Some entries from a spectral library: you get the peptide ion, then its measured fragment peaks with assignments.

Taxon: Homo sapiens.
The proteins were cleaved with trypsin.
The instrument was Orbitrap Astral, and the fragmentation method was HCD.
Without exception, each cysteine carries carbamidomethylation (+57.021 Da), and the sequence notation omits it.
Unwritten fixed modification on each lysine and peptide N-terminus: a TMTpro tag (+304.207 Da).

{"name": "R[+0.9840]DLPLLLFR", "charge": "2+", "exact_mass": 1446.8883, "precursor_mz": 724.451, "ms2": [[871.576, 100, "y7+"], [702.945, 58], [175.119, 35, "y1+"], [1249.767, 28], [1243.753, 27], [986.605, 23, "y8+"], [690.412, 23, "b3+"], [715.937, 19, "parent-NH3++"], [577.328, 19, "b2+"], [1248.771, 19], [758.491, 16, "y6+"], [324.227, 16, "int LPL"], [1293.773, 15], [1275.758, 15], [1273.743, 13], [1286.760, 12], [394.236, 12, "b4++"], [437.311, 12, "int LPLL"], [1291.771, 12], [1246.759, 12], [230.170, 12], [419.292, 11], [233.178, 9], [183.149, 9], [1290.768, 9], [211.143, 8], [1227.725, 8], [900.546, 8, "b5+"], [1270.729, 7], [1269.722, 6], [684.863, 6], [1242.759, 6], [115.086, 6], [1285.758, 6], [662.411, 5, "a3+"], [1272.732, 5], [322.240, 5], [1289.774, 5], [439.253, 5, "int DLPL"], [305.216, 5, "cleaved tag"], [673.384, 5, "b3-NH3+"], [120.081, 4, "immonium F"], [190.097, 4], [305.159, 4, "y2-NH3+"], [1030.941, 4], [968.588, 4, "y8-H2O+"], [853.563, 4], [445.272, 4], [854.542, 4, "y7-NH3+"], [435.269, 4, "y3+"], [883.521, 4, "b5-NH3+"], [1232.753, 4], [1230.746, 4], [1201.701, 4], [516.315, 4], [1268.730, 4], [261.158, 3], [1189.334, 3], [463.305, 3], [1120.044, 3], [1258.724, 3], [560.300, 3, "b2-NH3+"], [429.276, 3], [1154.701, 3], [534.319, 3], [1226.748, 3], [1948.243, 3], [322.187, 3, "y2+"], [485.813, 3], [741.465, 3, "y6-NH3+"], [887.544, 3], [681.435, 3], [450.778, 3, "b5++"], [665.420, 3], [545.349, 2], [531.326, 2, "y4-NH3+"], [1083.654, 2], [1189.544, 2], [471.822, 2], [1100.633, 2], [571.346, 2], [647.406, 2], [1171.725, 2], [1231.767, 2], [1302.735, 2], [1232.578, 2], [439.768, 2], [855.505, 2], [637.333, 2], [415.779, 2], [1100.683, 2], [563.318, 2], [645.385, 2], [679.397, 2], [1051.993, 2], [418.316, 2], [409.315, 2], [548.352, 2, "y4+"], [505.341, 2], [1175.715, 2]]}
Match probability: 90%